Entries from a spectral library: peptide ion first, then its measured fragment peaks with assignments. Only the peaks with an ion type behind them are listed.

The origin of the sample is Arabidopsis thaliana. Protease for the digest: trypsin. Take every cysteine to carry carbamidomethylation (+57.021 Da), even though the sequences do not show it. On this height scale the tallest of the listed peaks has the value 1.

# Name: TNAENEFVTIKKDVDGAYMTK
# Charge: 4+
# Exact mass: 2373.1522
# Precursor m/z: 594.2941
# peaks
120.084|1.00 imm. F
130.088|0.27 y1-NH3
136.076|0.31 imm. Y
199.073|0.37 b2-NH3
216.100|0.96 b2
226.083|0.52 int(EN-H2O)
230.152|0.22 y2-H2O
244.094|0.80 int(EN)
248.161|0.74 y2
287.135|0.27 b3
295.108|0.16 int(YM)
315.131|0.25 int(NAE)
379.202|0.53 y3
391.161|0.44 int(NEF)
399.152|0.23 b4-NH3
542.261|0.49 y4
659.262|0.20 b6
670.315|0.64 y6
785.344|0.55 y7
789.307|0.16 b7-NH3
884.418|0.18 y8
999.441|0.58 y9
1110.521|0.20 y10-NH3
1127.532|0.35 y10
1255.640|0.23 y11
1469.759|0.40 y13
1568.827|0.28 y14
1715.873|0.22 y15
1844.922|0.16 y16
Estimated probability: 99%